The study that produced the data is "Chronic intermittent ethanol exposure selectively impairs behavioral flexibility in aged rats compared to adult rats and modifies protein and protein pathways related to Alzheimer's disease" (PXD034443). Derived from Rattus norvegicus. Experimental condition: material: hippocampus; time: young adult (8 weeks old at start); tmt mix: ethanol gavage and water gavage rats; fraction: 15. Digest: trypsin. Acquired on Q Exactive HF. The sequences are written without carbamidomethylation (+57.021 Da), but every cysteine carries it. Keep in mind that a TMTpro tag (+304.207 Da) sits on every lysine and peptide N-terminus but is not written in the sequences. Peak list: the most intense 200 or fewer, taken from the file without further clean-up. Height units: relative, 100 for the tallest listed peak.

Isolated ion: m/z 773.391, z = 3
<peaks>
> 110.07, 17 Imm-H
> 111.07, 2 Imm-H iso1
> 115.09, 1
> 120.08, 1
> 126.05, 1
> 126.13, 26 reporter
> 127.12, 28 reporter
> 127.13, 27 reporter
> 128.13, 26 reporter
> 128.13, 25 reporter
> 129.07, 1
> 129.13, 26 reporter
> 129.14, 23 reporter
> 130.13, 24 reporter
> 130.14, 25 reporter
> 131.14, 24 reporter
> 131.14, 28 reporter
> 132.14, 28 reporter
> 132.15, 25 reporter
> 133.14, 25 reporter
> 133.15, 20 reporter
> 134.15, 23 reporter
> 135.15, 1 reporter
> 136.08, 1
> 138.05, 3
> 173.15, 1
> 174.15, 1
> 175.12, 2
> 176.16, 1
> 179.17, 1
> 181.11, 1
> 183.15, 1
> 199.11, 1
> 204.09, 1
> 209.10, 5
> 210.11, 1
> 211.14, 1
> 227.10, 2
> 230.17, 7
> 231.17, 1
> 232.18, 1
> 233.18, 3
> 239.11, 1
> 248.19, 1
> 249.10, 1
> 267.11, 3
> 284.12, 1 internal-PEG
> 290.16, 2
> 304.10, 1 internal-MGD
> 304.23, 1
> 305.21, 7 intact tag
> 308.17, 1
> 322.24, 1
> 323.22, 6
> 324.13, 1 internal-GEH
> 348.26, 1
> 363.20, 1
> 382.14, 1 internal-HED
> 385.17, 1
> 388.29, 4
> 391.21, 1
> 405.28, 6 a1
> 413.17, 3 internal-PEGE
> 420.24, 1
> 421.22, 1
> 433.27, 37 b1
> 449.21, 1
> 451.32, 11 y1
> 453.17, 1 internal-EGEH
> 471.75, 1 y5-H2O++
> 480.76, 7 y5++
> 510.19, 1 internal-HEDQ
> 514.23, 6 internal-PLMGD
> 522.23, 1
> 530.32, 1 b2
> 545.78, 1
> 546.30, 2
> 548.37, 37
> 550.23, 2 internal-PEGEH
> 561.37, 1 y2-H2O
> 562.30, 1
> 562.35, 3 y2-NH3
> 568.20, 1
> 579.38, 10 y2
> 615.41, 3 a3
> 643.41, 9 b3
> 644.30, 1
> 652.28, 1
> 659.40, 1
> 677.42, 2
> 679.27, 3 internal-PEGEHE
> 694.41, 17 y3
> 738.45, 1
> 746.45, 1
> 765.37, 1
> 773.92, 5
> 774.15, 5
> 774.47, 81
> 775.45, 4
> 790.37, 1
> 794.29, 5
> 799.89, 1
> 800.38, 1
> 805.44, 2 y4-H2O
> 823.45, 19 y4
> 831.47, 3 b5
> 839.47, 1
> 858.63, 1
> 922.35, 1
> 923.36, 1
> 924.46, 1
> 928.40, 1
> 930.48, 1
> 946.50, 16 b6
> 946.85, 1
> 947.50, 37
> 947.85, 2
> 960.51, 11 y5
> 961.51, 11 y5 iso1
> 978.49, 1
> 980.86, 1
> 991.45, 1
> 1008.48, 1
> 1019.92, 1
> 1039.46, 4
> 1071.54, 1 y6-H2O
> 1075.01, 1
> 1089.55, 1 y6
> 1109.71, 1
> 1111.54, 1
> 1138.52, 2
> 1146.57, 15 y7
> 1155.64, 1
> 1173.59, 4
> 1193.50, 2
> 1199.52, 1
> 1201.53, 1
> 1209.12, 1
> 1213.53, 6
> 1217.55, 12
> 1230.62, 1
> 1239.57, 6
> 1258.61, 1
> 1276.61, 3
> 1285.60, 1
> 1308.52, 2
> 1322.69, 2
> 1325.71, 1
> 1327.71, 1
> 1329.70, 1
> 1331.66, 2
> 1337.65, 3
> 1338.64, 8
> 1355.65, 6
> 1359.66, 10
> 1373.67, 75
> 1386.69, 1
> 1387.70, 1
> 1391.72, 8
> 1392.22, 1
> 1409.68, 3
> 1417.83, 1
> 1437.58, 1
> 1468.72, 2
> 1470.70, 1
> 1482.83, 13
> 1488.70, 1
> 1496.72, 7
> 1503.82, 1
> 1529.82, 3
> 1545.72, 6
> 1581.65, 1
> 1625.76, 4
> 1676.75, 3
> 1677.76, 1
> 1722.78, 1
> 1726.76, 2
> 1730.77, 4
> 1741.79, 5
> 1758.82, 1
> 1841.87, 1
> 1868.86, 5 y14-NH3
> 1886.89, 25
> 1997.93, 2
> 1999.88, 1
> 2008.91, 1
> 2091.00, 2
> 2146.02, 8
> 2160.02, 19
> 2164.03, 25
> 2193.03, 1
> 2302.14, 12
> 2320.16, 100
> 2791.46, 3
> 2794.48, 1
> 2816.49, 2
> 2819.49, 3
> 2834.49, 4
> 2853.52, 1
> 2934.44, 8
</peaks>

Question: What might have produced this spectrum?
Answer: QPLMGDPEGEHEDQK
Probability correct: 99%

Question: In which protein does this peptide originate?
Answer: RCG29987 (Lrtm2, A6IL81), residues 349 to 363.

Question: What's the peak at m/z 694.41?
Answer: The ion y3 accounts for m/z 694.41: the last 3 residues (DQK), charge 1+.